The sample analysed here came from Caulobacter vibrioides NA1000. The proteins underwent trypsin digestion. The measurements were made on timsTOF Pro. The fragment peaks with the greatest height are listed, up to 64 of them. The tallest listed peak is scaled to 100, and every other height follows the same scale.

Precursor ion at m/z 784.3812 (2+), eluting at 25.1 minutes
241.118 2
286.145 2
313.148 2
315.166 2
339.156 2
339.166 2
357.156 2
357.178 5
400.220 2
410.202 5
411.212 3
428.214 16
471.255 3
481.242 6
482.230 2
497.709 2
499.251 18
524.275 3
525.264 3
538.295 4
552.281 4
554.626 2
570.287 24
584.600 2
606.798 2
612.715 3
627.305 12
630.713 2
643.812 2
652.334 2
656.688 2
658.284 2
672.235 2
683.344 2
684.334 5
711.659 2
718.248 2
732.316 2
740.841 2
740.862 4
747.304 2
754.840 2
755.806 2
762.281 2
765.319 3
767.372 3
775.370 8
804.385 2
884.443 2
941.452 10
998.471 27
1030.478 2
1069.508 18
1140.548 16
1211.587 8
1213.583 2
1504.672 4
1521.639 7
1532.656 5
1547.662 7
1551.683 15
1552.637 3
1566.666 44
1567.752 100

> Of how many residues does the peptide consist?
Residue count: 16.

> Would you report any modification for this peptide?
None.

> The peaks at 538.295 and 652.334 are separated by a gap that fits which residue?
With a residue mass of 114.043, asparagine (N) matches the gap of 114.039.

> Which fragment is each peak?
286.145 (b(3)); 315.166 (internal-TAAA); 339.166 (b(4)-H2O); 357.178 (b(4)); 400.220 (a(5)); 410.202 (b(5)-H2O); 428.214 (b(5)); 471.255 (a(6)); 481.242 (b(6)-H2O); 499.251 (b(6)); 538.295 (y(4)); 552.281 (b(7)-H2O); 570.287 (b(7)); 627.305 (b(8)); 652.334 (y(5)); 683.344 (y(14)-H2O 2+); 684.334 (b(9)); 740.862 (y(15) 2+); 767.372 (b(10)-H2O); 775.370 (prec-H2O 2+); 884.443 (y(7)); 941.452 (y(8)); 998.471 (y(9)); 1030.478 (b(12)); 1069.508 (y(10)); 1140.548 (y(11)); 1211.587 (y(12)); 1567.752 (prec)

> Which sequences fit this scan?
SPTAAAAGGTMNYVTR, probability 0.99

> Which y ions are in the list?
y4, y5, y7, y8, y9, y10, y11, y12 and y15.

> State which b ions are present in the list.
b3, b4, b5, b6, b7, b8, b9 and b12.

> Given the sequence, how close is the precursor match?
Theoretical m/z 784.3803; mass error +1.2 ppm.